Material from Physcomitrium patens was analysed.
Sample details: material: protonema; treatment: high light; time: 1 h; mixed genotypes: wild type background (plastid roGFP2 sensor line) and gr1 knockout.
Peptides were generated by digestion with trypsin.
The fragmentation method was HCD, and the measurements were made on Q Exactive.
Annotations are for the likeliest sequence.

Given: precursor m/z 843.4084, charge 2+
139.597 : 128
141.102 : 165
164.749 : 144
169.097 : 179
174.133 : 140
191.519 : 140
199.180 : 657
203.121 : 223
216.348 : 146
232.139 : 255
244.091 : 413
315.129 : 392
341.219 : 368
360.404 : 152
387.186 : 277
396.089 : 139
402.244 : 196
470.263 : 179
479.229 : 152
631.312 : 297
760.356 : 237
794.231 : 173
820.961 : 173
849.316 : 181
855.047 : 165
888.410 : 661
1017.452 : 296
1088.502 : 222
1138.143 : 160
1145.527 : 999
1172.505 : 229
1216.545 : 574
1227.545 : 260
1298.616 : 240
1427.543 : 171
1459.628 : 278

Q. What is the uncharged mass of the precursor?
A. The m/z less the proton mass (1.00728), all multiplied by 2, is 1684.802 Da.

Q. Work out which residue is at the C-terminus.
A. Arginine (R).

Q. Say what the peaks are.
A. 232.139 y2 +GR, 402.244 y4 +AV, 631.312 y7 +GGD, 760.356 y8 +E, 888.410 y10 +GA, 1017.452 y11 +E, 1088.502 y12 +A, 1145.527 y13 +G, 1216.545 y14 +A, 1459.628 y16 +NE, 341.219 b3 +LIN, 470.263 b4 +E, 199.180 a2, 244.091 int(NE), 315.129 int(NEA)

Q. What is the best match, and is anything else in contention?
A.
1. LINEAGAEGAEGGDAVGR (confidence 0.99)

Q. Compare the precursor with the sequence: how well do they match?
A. The calculated m/z comes out at 843.4081, for an error of +0.4 ppm.

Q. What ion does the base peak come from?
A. m/z 1145.527 is labelled y13, which refers to the last 13 residues (GAEGAEGGDAVGR), charge 1+.